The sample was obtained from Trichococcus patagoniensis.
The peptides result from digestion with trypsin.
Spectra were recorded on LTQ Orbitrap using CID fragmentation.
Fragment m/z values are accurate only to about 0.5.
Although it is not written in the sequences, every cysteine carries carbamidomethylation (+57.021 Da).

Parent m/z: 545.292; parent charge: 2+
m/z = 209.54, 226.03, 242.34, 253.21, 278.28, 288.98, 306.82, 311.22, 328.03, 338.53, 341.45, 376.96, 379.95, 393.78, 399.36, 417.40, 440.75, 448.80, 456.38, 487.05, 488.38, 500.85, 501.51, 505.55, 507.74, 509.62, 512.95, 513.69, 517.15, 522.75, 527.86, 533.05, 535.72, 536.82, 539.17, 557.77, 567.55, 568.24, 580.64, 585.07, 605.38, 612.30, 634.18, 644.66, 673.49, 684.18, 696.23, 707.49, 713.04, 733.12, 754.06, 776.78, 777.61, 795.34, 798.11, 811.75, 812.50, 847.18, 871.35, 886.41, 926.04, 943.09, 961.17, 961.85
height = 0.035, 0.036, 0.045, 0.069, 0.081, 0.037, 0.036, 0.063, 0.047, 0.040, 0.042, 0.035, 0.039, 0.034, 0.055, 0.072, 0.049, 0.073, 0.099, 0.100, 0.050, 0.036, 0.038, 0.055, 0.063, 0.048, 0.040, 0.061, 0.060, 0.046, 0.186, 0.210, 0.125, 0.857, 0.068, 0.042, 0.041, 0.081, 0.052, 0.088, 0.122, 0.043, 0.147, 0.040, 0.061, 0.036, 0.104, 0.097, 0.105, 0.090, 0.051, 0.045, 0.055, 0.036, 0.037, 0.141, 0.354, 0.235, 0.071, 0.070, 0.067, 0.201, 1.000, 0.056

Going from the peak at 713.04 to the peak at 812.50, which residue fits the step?
The two peaks differ by 99.46; this matches valine (V), residue mass 99.07.

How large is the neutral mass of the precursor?
1088.569 Da, i.e. (m/z − 1.00728) × 2.

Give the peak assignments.
226.03 b2-NH3 | 376.96 y3 | 487.05 y4-H2O | 585.07 b5 | 634.18 y5 | 696.23 b6-NH3 | 713.04 b6 | 733.12 y6 | 812.50 b7 | 847.18 y7 | 943.09 b8 | 961.17 y8

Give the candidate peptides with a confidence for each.
KNNVEQVMK
Conf.: high

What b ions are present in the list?
b5, b6, b7 and b8.

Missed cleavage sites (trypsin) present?
The number of missed sites is 1: after K1.

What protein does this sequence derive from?
23S rRNA m(5)U-1939 methyltransferase (C8U37_10689, A0A2T5IMB5), residues 104 to 112.